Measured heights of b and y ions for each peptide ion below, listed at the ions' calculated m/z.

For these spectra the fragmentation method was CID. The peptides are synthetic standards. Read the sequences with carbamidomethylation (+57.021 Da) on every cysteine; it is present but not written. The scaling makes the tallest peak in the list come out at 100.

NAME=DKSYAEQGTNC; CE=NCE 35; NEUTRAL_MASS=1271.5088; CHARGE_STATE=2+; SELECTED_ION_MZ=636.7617
(179.048,3) y1+
(244.129,8) b2+
(283.134,1) b5++
(293.091,31) y2+
(331.161,6) b3+
(394.139,8) y3+
(411.685,1) b7++
(440.196,1) b8++
(451.161,53) y4+
(490.720,1) b9++
(494.225,38) b4+
(547.741,17) b10++
(565.262,62) b5+
(579.219,100) y5+
(579.248,100) y10++
(694.304,91) b6+
(708.262,60) y6+
(779.299,49) y7+
(822.363,94) b7+
(879.384,14) b8+
(942.362,10) y8+
(980.432,45) b9+
(1029.394,34) y9+
(1094.475,63) b10+
(1157.489,1) y10+
//

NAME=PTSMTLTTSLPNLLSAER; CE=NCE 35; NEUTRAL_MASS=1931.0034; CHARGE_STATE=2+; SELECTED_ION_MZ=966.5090
(286.140,1) b3+
(304.162,1) y2+
(375.199,1) y3+
(417.180,1) b4+
(462.231,6) y4+
(518.228,1) b5+
(550.309,1) y10++
(575.315,4) y5+
(631.312,6) b6+
(651.357,1) y12++
(688.399,3) y6+
(732.360,3) b7+
(802.442,2) y7+
(823.943,1) y15++
(833.407,3) b8+
(867.459,2) y16++
(899.495,100) y8+
(917.983,1) y17++
(920.439,5) b9+
(1012.579,24) y9+
(1033.523,6) b10+
(1099.611,33) y10+
(1130.576,1) b11+
(1200.658,24) y11+
(1244.619,1) b12+
(1301.706,32) y12+
(1357.703,1) b13+
(1414.790,8) y13+
(1470.787,5) b14+
(1515.838,5) y14+
(1557.819,1) b15+
(1628.856,1) b16+
(1646.878,1) y15+
(1733.910,1) y16+
(1757.899,1) b17+
//

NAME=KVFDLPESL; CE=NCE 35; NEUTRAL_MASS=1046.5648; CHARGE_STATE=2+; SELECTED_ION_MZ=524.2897
(219.134,14) y2+
(228.171,2) b2+
(348.177,2) y3+
(350.705,1) b6++
(375.239,9) b3+
(415.226,1) b7++
(445.229,97) y4+
(458.742,13) b8++
(490.266,10) b4+
(558.313,11) y5+
(603.350,100) b5+
(673.340,8) y6+
(700.403,3) b6+
(820.409,4) y7+
(829.445,28) b7+
(916.477,19) b8+
(919.477,1) y8+
//

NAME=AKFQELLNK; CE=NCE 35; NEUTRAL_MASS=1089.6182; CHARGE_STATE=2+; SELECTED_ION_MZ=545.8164
(200.139,14) b2+
(244.166,3) y4++
(261.156,9) y2+
(347.208,7) b3+
(359.200,1) b6++
(374.240,9) y3+
(446.250,2) y7++
(472.764,1) b8++
(475.266,2) b4+
(487.324,13) y4+
(510.298,16) y8++
(604.309,5) b5+
(616.366,12) y5+
(717.393,8) b6+
(744.425,21) y6+
(830.477,16) b7+
(891.493,100) y7+
(944.520,8) b8+
(1019.588,1) y8+
//

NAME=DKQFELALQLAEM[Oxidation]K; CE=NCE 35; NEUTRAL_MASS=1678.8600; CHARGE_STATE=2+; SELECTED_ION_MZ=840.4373
(244.129,4) b2+
(294.148,19) y2+
(372.188,14) b3+
(423.191,21) y3+
(460.250,1) y8++
(473.256,2) b8++
(494.228,37) y4+
(519.256,16) b4+
(537.285,6) b9++
(581.313,10) y10++
(593.827,3) b10++
(607.312,44) y5+
(629.346,4) b11++
(648.299,26) b5+
(735.371,47) y6+
(761.383,52) b6+
(767.385,16) b13++
(782.924,100) y13++
(832.420,62) b7+
(848.455,33) y7+
(919.492,84) y8+
(945.504,47) b8+
(1032.576,76) y9+
(1073.563,33) b9+
(1161.618,49) y10+
(1186.647,34) b10+
(1257.684,46) b11+
(1308.687,51) y11+
(1386.726,34) b12+
(1436.745,21) y12+
(1533.762,11) b13+
//

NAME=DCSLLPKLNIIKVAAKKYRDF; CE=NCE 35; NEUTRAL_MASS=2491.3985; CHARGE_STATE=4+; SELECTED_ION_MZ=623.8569
(219.111,1) y3++
(243.462,1) y5+++
(276.065,12) b2+
(281.113,1) y2+
(286.161,1) y6+++
(333.519,1) y8+++
(363.097,5) b3+
(364.690,5) y5++
(366.542,1) y9+++
(409.240,3) y10+++
(428.737,2) y6++
(437.214,1) y3+
(446.935,2) y11+++
(464.252,2) b8++
(464.256,2) y7++
(476.181,5) b4+
(484.629,3) y12+++
(498.962,2) b13+++
(499.775,3) y8++
(521.273,5) b9++
(522.641,4) b14+++
(522.644,4) y13+++
(546.320,5) b15+++
(549.309,10) y9++
(560.338,10) y14+++
(577.816,10) b10++
(589.018,12) b16+++
(589.265,12) b5+
(600.278,14) y4+
(603.037,20) y15+++
(613.356,5) y10++
(631.717,2) b17+++
(634.358,2) b11++
(635.388,100) y16+++
(669.898,11) y11++
(673.082,94) y17+++
(686.318,4) b6+
(698.405,1) b12++
(728.373,17) y5+
(738.105,8) b19+++
(776.447,36) b20+++
(783.458,19) b14++
(783.462,19) y13++
(814.413,5) b7+
(856.468,4) y6+
(883.024,7) b16++
(904.051,4) y15++
(927.497,4) b8+
(927.505,4) y7+
(952.578,26) y16++
(998.542,2) y8+
(1009.120,1) y17++
(1028.603,1) b18++
(1041.540,1) b9+
(1065.662,1) y18++
(1097.610,1) y9+
(1109.178,1) y19++
(1154.624,1) b10+
(1164.167,1) b20++
(1225.705,1) y10+
(1267.708,1) b11+
(1338.789,1) y11+
(1395.803,1) b12+
//

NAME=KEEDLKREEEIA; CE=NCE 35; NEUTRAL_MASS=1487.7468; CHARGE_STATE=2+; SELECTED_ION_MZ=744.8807
(258.145,1) b2+
(332.182,1) y3+
(372.200,1) b6++
(387.187,2) b3+
(450.251,1) b7++
(461.224,1) y4+
(494.277,1) y8++
(502.214,8) b4+
(514.772,1) b8++
(551.791,1) y9++
(579.293,5) b9++
(590.267,1) y5+
(615.298,4) b5+
(616.312,5) y10++
(643.815,35) b10++
(680.833,13) y11++
(700.357,100) b11++
(746.368,1) y6+
(874.463,7) y7+
(899.495,3) b7+
(987.547,16) y8+
(1028.537,3) b8+
(1102.574,5) y9+
(1157.580,3) b9+
(1231.616,7) y10+
(1286.622,2) b10+
(1360.659,3) y11+
(1399.706,1) b11+
//

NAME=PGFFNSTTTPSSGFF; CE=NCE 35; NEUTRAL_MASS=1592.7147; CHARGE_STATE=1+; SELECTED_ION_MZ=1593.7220
(449.218,7) b4+
(457.208,1) y4+
(544.240,3) y5+
(563.261,41) b5+
(641.293,89) y6+
(650.293,27) b6+
(742.341,26) y7+
(751.341,18) b7+
(843.388,8) y8+
(852.389,20) b8+
(944.436,16) y9+
(953.436,100) b9+
(1031.468,19) y10+
(1050.489,6) b10+
(1137.521,17) b11+
(1145.511,22) y11+
(1224.553,21) b12+
(1281.575,11) b13+
(1292.579,11) y12+
(1428.643,72) b14+
(1439.648,6) y13+
(1496.669,5) y14+
//